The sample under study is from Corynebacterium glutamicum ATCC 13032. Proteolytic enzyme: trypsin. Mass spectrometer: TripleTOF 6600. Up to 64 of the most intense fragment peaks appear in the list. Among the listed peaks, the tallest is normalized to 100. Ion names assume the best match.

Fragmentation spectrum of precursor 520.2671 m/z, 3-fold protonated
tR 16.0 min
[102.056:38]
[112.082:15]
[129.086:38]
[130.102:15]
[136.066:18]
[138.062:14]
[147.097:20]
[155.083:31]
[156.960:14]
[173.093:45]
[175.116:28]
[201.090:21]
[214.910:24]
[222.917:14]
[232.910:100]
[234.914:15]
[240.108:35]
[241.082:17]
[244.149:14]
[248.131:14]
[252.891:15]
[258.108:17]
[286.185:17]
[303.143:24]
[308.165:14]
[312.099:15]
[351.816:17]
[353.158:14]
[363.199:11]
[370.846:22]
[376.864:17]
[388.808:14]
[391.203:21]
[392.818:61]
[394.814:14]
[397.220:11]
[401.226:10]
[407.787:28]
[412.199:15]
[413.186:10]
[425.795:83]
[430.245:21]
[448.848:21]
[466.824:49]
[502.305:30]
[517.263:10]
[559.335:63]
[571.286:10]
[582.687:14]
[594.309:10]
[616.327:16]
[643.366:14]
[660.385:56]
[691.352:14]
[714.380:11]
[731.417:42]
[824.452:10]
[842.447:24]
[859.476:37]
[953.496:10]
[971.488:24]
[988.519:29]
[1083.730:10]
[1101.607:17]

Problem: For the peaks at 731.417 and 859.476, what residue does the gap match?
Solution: Observed difference: 128.059. Matching residue: glutamine (Q). Residue mass: 128.059.

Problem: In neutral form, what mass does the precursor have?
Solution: With 1.00728 as the proton mass, (m/z − 1.00728) × 3 = 1557.779 Da.

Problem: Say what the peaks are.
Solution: y1 = 175.116; y4 = 502.305; y5 = 559.335; y6 = 660.385; y7 = 731.417; y8 = 859.476; y8++ = 430.245; y9 = 988.519; y10 = 1101.607; b2 = 201.090; y2-NH3 = 286.185; y7-NH3 = 714.380; y8-NH3 = 842.447; y9-NH3 = 971.488; a2 = 173.093; Imm-E = 102.056

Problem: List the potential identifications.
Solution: AEEQLEQATGAQKR (prob. 0.99)

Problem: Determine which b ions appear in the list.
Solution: b2.

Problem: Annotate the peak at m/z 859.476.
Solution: At m/z 859.476: y8, corresponding to the last 8 residues (QATGAQKR), charge 1+.